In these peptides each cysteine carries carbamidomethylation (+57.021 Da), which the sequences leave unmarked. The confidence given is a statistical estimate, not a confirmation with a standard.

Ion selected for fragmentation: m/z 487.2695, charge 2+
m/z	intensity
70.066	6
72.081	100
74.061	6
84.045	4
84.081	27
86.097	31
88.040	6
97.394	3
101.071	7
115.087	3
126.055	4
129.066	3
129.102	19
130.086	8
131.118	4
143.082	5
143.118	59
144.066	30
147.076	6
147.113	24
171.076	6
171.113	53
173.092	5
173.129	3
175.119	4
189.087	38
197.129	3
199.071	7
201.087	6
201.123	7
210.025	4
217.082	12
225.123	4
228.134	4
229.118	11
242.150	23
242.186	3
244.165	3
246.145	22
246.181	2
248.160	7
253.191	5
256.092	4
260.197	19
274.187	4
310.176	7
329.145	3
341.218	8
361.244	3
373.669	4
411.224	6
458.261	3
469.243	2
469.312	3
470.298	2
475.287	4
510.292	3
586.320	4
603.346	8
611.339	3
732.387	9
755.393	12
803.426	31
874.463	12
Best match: VAAEQNLTK - 99%
Modified residues: none; Molecular formula: C41H72N12O15; Error: +0.4 ppm; Intensity explained: 63%; Species: Porites lobata; Neutral mass: 972.524 Da; Order not fixed by the main ion series: none
Fragment annotation: [(72.081, "imm V"), (74.061, "imm T"), (84.045, "imm E-H2O"), (84.081, "imm K-NH3"), (86.097, "imm L/I"), (101.071, "imm Q"), (115.087, "int(AA-CO)"), (129.102, "y1-H2O"), (130.086, "y1-NH3"), (143.082, "int(AA)"), (143.118, "a2"), (147.113, "y1"), (171.113, "b2"), (173.092, "int(AE-CO)"), (201.087, "int(AE)"), (228.134, "int(NL)"), (242.150, "b3"), (248.160, "y2"), (329.145, "int(AEQ)"), (361.244, "y3"), (458.261, "y4-NH3"), (475.287, "y4"), (586.320, "y5-NH3"), (603.346, "y5"), (732.387, "y6"), (803.426, "y7"), (874.463, "y8")]

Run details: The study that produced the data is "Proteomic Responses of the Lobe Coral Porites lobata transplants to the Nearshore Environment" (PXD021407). Organism(s): Porites lobata. Sample details: material: coral fragment; extract: host S9 post-mitochondrial protein fraction, tryptic digest. The proteins were cleaved with trypsin. Instrument used: Q Exactive. Fragmentation used: HCD.